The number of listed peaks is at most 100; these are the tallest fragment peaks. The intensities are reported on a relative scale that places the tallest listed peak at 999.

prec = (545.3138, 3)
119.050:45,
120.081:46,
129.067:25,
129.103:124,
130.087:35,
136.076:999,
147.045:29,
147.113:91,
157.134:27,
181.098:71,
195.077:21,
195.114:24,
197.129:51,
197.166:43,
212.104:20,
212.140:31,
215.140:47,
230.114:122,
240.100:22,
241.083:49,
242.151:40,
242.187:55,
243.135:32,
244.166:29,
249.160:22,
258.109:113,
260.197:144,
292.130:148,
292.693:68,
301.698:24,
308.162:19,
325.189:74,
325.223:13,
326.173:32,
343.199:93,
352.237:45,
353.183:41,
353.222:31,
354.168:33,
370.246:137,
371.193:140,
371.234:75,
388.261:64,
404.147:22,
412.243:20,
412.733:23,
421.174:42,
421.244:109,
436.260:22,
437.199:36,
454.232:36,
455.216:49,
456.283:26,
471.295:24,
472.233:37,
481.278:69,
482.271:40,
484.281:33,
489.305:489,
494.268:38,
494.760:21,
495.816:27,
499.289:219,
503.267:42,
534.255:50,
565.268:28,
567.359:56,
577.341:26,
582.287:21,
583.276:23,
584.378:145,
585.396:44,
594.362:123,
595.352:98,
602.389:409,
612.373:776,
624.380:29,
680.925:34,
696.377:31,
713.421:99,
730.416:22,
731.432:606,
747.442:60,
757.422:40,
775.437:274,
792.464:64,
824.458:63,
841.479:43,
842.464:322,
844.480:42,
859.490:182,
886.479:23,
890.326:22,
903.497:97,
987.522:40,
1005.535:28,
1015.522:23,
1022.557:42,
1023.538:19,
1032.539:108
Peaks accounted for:
y1 147.113
y2 260.197
y3 388.261
y4 489.305
y5 602.389
y5++ 301.698
y6 731.432
y7 859.490
y8 1022.557
b2 242.187
b3 370.246
b4 499.289
b5 612.373
b6 775.437
b7 903.497
b8 1032.539
y1-H2O 129.103
y1-NH3 130.087
y3-NH3 371.234
y4-H2O 471.295
y5-H2O 584.378
y5-H2O++ 292.693
y6-H2O 713.421
y7-H2O 841.479
y7-NH3 842.464
y7-H2O++ 421.244
y8-NH3 1005.535
y8-NH3++ 503.267
b3-H2O 352.237
b3-NH3 353.222
b4-H2O 481.278
b5-H2O 594.362
b5-NH3 595.352
b6-H2O 757.422
a6 747.442
int(LT-H2O) 197.129
int(TQ-H2O) 212.104
int(LT) 215.140
int(TQ) 230.114
int(QE-H2O) 240.100
int(LQ) 242.151
int(EI) 243.135
int(QE) 258.109
int(YQ) 292.130
int(LTQ-H2O) 325.189
int(LTQ) 343.199
int(LQE-H2O) 353.183
int(LQE) 371.193
int(YQE) 421.174
int(LTQL) 456.283
int(LQEI) 484.281
int(QEIY) 534.255
Y immonium 136.076
ID: KLQEIYQELTQLK - 0.99
PTMs: none
Formula: C74H124N18O23
Monoisotopic mass: 1632.9087 Da
Mass error: +6.7 ppm
Matched intensity: 83%
Order not fixed by the main ion series: K1-L2

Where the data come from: Taxonomy: Homo sapiens. The fragmentation method was HCD.